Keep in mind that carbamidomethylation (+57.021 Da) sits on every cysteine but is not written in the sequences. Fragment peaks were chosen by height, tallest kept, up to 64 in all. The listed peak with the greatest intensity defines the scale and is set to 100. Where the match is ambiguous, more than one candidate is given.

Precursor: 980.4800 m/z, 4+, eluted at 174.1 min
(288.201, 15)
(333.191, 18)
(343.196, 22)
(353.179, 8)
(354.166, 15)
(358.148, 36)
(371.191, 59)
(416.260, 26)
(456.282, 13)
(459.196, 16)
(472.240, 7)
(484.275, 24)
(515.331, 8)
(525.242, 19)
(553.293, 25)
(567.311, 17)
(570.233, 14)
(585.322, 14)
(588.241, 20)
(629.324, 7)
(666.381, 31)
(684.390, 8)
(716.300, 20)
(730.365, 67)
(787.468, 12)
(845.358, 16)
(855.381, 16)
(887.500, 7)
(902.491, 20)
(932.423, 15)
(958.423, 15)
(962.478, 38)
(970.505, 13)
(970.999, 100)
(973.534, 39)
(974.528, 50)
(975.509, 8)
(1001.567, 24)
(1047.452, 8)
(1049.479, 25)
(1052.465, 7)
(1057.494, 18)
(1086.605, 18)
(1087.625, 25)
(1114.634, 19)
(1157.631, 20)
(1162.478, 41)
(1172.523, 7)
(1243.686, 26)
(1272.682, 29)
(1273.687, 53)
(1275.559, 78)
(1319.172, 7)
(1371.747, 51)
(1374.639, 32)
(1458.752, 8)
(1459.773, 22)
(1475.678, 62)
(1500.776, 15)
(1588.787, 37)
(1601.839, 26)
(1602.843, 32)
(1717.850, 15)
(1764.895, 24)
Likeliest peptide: RPDNFIFGQSGAGNNWAKGHYTEGAELVDSVLDVVR, fairly high, 90%
Theoretical neutral mass: 3917.9085 Da; Cleavages seen: 10 of 35; Protein: Tubulin beta-3 chain (TUBB3, Q13509); Location: 86-121; Protein's organism: Homo sapiens; Order taken from the database: R1-I6, F7-H20, G24-A25, S30-R36
Fragment matches: 787.468 is y7, 902.491 is y8, 1001.567 is y9, 1114.634 is y10, 1243.686 is y11, 1371.747 is y13, 1500.776 is y14, 1601.839 is y15, 1764.895 is y16, 1588.787 is y30 2+, 970.999 is y18-H2O 2+, 358.148 is internal GHY, 371.191 is internal GAEL, 459.196 is internal GHYT, 1602.843 is y15 iso1

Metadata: The sample was prepared from Homo sapiens. The study asks which proteins and pathways depend on ARID1A status in ovarian clear cell carcinoma cell lines. ARID1A wild-type OVCA429 cells with or without CRISPR knockout of ARID1A, and ARID1A-mutant OVISE cells with or without doxycycline-induced wild-type ARID1A expression, were compared by label-free proteomics in biological triplicates. Sample details: material: cultured cells; medium: RPMI 1640 with 10% fetal calf serum. Tandem mass spectra were obtained by HCD.